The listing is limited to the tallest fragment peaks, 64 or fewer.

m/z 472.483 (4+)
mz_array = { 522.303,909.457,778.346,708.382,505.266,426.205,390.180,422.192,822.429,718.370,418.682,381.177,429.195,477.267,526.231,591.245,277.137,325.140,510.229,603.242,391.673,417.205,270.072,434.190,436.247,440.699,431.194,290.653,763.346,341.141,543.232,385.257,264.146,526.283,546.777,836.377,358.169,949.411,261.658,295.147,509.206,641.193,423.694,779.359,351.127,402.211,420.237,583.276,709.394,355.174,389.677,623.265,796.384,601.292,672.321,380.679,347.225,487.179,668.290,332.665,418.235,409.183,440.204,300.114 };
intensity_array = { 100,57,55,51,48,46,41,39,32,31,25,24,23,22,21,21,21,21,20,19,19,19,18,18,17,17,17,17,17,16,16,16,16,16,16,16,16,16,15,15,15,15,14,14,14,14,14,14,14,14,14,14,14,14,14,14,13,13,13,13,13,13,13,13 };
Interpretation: GGRPHGTDTVSNWHRPL [0.99]
Mods: none; Molecular formula: C81H123N29O24; Theoretical neutral mass: 1885.9296 Da
Peaks accounted for: [(522.30, "y4+"), (909.46, "y7+"), (778.35, "b8+"), (708.38, "y5+"), (505.27, "b5+"), (822.43, "y6+"), (431.19, "b9-H2O++"), (385.26, "y3+"), (546.78, "y9-NH3++"), (261.66, "y4++"), (389.68, "b8++"), (380.68, "b8-H2O++"), (440.20, "b9++")]

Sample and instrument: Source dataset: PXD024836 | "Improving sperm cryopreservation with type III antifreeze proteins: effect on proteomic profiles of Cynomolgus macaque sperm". Sample details: organism: Macaca fascicularis; material: sperm. The enzyme used for digestion was trypsin. Analysis was carried out on timsTOF Pro.